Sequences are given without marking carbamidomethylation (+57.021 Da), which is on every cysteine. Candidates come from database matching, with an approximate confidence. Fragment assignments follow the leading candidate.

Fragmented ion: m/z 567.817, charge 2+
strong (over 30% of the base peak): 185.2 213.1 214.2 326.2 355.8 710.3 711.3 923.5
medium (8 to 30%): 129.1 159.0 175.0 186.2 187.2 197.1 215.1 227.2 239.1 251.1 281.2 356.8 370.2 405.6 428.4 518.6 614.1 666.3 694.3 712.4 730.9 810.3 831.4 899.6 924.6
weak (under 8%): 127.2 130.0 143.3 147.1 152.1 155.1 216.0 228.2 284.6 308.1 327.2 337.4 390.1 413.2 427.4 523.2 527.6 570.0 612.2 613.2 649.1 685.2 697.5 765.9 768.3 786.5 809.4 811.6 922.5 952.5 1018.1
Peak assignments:
y1+ +R	175.0
y3+ +HD	427.4
y5+ +GE	613.2
y6+ +P	710.3
y6++	355.8
y7+ +V	809.4
y7++	405.6
y8+ +I	922.5
b2+ +LV	213.1
b3+ +I	326.2
b3-H2O+	308.1
a2+	185.2
Rank 1: LVIVPGEHDR (0.99)
PTMs: none
Theoretical neutral mass: 1133.6193 Da
Bonds covered: 6 of 9
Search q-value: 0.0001
Protein: Biphenyl-2,3-diol 1,2-dioxygenase (MSMEG_6036, A0R522)
Location: 51-60
Species: Mycolicibacterium smegmatis
Neutral mass: 1133.619 Da
Stretches of unproven order: L1-V2, G6-E7, H8-D9

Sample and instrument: The specimen is from Mycolicibacterium smegmatis. Sample details: material: whole cells; medium: Middlebrook 7H9; time: mid-exponential phase (OD600 0.8); genotype: nagA deletion mutant. Peptides were generated by digestion with trypsin. Tandem mass spectra were obtained on Orbitrap Fusion. Expect fragment mass errors of up to 0.5 m/z.